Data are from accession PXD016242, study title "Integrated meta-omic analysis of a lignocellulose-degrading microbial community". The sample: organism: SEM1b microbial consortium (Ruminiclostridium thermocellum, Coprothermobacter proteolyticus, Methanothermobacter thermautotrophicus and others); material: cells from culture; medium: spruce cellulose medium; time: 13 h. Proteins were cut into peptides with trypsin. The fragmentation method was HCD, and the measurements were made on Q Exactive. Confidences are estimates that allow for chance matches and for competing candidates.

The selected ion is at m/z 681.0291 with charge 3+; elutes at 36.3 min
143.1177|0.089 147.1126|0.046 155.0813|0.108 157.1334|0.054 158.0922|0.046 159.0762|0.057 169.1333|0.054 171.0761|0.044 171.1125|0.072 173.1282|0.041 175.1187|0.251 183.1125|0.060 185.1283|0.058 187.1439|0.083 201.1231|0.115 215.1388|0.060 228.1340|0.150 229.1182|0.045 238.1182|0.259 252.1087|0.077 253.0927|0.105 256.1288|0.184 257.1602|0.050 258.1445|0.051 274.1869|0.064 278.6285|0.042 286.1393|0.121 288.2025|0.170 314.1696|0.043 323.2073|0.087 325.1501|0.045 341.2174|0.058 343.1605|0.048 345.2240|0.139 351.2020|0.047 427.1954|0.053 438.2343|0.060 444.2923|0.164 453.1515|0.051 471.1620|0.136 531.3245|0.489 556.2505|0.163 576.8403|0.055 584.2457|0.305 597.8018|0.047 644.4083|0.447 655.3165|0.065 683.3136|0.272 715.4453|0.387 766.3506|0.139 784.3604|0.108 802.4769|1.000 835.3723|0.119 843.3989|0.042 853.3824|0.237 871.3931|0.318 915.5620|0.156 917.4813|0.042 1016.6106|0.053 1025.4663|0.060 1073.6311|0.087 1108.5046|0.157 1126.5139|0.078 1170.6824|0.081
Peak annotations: 175.1187 (y1 +R), 274.1869 (y2 +V), 345.2240 (y3 +A), 444.2923 (y4 +V), 531.3245 (y5 +S), 644.4083 (y6 +L), 715.4453 (y7 +A), 802.4769 (y8 +S), 915.5620 (y9 +I), 1016.6106 (y10 +T), 1073.6311 (y11 +G), 1170.6824 (y12 +P), 253.0927 (b2 +HD), 471.1620 (b3 +W(+31.99)), 584.2457 (b4 +I), 683.3136 (b5 +V), 784.3604 (b6 +T), 871.3931 (b7 +S), 1025.4663 (b9 +PG), 1126.5139 (b10 +T), 158.0922 (y1-NH3), 257.1602 (y2-NH3), 576.8403 (y12-H2O++), 453.1515 (b3-H2O), 766.3506 (b6-H2O), 853.3824 (b7-H2O), 427.1954 (b7-H2O++), 1108.5046 (b10-H2O), 556.2505 (a4), 655.3165 (a5), 843.3989 (a7), 143.1177 (VA-CO internal), 155.0813 (PG internal), 157.1334 (AL-CO internal), 159.0762 (GT internal), 171.1125 (VA internal), 173.1282 (VT-CO internal), 183.1125 (VT-H2O internal), 185.1283 (AL internal), 187.1439 (TI-CO internal), 201.1231 (VT internal), 215.1388 (TI internal), 238.1182 (PGT-H2O internal), 256.1288 (PGT internal), 258.1445 (SVA internal), 286.1393 (TSP internal), 343.1605 (TSPG internal)
Plausible peptides:
1. HDW(+31.99)IVTSPGTISALSVAVR - strong, 90%
Modified residues: dioxidation on W3 | Molecular formula: C90H145N25O29 | Calculated monoisotopic mass: 2040.0640 Da | Intensity explained: 86% | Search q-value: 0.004 | Protein match: cysteine-S-conjugate beta-lyase (COPRO5265_1490, B5Y668) | Measured neutral mass: 2040.065 Da | Stretches of unproven order: H1-D2